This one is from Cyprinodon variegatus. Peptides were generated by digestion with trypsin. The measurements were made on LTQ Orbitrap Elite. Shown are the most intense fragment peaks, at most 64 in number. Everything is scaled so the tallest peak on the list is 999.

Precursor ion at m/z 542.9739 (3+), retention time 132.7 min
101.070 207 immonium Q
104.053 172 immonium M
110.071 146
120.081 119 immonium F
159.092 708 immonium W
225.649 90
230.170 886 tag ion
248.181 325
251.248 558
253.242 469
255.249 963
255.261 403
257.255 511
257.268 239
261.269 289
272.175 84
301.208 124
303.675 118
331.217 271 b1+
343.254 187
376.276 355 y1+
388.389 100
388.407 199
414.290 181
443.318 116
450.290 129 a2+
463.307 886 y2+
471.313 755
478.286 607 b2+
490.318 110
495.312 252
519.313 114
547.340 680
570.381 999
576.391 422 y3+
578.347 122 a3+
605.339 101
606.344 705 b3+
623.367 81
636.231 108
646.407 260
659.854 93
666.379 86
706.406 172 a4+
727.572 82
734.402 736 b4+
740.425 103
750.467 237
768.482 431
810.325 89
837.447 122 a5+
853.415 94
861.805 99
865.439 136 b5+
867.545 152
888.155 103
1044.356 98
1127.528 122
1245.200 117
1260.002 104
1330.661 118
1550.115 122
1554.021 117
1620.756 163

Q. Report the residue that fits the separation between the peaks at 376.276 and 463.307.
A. The difference is 87.031, which corresponds to serine (S), residue mass 87.032.

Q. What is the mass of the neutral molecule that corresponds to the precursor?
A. That works out to 1625.900 Da: (m/z − 1.00728) × 3.

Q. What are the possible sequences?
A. [TMT6plex]-TFQQMWISK[TMT6plex]
ID confidence: 0.99

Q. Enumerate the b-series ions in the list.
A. b1, b2, b3, b4 and b5.

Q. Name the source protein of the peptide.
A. Actin-like protein 6A (A0A3Q2GEC9), residues 405 to 413 (other genes whose proteins hold it: 7).